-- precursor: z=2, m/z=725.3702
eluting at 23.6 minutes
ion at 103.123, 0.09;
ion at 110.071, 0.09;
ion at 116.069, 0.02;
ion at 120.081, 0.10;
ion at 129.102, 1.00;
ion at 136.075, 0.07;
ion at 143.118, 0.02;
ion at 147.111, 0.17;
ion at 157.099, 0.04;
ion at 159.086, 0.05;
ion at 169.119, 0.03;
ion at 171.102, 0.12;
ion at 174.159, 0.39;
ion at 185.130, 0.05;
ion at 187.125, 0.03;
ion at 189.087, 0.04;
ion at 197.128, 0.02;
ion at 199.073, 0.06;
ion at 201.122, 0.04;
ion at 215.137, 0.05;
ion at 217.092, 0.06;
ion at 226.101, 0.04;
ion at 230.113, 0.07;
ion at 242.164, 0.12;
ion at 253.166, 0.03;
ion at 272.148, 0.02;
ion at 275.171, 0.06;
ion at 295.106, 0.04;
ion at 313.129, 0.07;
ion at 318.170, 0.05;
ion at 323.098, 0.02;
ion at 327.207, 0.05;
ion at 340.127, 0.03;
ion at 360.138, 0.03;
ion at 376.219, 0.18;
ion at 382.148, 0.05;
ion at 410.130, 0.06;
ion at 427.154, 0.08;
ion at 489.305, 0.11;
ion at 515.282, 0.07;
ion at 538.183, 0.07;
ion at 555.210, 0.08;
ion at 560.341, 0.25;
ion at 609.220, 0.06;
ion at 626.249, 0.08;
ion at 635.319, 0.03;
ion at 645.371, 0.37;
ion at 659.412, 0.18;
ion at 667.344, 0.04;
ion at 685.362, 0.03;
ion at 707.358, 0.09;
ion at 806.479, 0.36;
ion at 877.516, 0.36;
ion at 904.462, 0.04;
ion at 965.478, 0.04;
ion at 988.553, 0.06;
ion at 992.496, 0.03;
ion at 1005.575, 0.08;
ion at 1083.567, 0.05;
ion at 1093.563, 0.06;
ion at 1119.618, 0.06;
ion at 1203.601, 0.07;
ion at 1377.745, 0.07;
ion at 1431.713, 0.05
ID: ESNNQAFVALTQK
P(correct): 99%
Molecular formula: C62H100N18O22
Calculated mass: 1448.7260 Da
Precursor mass error: -0.1 ppm
Bond coverage: 10 of 12
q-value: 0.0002
Observed mass: 1448.726 Da
Annotated peaks: 120.081 -> immonium F | 129.102 -> y1-H2O | 147.111 -> y1 | 189.087 -> a2 | 199.073 -> b2-H2O | 275.171 -> y2 | 376.219 -> y3 | 427.154 -> b4-H2O | 489.305 -> y4 | 560.341 -> y5 | 626.249 -> b6-H2O | 659.412 -> y6 | 806.479 -> y7 | 877.516 -> y8 | 988.553 -> y9-NH3 | 1005.575 -> y9 | 1119.618 -> y10

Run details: The protein sample was treated with trypsin for digestion.